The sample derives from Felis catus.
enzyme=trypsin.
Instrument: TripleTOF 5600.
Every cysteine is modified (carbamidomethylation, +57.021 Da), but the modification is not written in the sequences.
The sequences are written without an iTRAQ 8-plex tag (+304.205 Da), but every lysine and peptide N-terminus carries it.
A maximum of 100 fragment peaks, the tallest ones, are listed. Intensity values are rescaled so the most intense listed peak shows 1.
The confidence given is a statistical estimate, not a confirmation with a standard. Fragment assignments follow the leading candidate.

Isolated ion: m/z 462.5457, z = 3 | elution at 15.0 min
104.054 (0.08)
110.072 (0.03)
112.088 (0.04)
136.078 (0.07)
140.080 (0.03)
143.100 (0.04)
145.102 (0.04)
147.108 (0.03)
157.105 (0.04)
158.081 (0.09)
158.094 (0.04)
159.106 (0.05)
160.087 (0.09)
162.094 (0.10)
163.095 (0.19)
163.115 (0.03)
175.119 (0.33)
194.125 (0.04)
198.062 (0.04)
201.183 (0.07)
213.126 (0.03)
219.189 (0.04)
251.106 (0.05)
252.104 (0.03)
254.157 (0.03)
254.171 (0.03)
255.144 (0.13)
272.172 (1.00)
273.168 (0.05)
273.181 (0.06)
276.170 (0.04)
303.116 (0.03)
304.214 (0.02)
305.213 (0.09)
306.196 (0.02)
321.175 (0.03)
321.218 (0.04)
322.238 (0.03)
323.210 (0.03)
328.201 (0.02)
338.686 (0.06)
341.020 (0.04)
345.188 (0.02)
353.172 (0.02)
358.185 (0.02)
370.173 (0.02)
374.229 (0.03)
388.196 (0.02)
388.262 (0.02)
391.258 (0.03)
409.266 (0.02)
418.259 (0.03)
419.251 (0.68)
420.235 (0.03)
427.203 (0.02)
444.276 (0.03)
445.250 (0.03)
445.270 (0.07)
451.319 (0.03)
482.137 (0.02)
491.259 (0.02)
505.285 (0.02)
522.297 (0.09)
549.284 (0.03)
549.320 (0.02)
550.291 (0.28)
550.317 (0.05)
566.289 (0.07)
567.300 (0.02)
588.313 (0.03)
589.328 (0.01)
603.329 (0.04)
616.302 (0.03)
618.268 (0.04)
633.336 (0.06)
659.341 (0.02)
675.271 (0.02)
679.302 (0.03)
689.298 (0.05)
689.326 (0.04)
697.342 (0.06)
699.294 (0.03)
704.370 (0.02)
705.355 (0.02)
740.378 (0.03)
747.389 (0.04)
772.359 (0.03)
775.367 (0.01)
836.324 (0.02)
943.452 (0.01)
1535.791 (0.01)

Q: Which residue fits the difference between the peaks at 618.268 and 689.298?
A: Observed 71.030, residue mass 71.037, matched to alanine (A).

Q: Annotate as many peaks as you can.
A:
ion	m/z
y1	175.119
y2	272.172
y5	618.268
y6	689.298
y7	836.324
b1	419.251
b2	550.291
b3	697.342
y1-NH3	158.094
y2-NH3	255.144
y3-NH3	370.173
b4-CH4SO	704.370
a1	391.258
a2	522.297
immonium M	104.054
immonium R-NH3	112.088
intact tag	305.213

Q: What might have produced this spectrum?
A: NMM[+15.9949]AACDPR 0.95

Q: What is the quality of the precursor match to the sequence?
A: Theoretical m/z = 462.5474, thus error = -3.7 ppm.

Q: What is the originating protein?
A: Tubulin beta 4A class IVa (TUBB4A, A0ABI8ASP1), residues 458 to 466; number of other genes with the same peptide: 4.

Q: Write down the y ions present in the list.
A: y1, y2, y5, y6 and y7.

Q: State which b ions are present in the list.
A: b1, b2 and b3.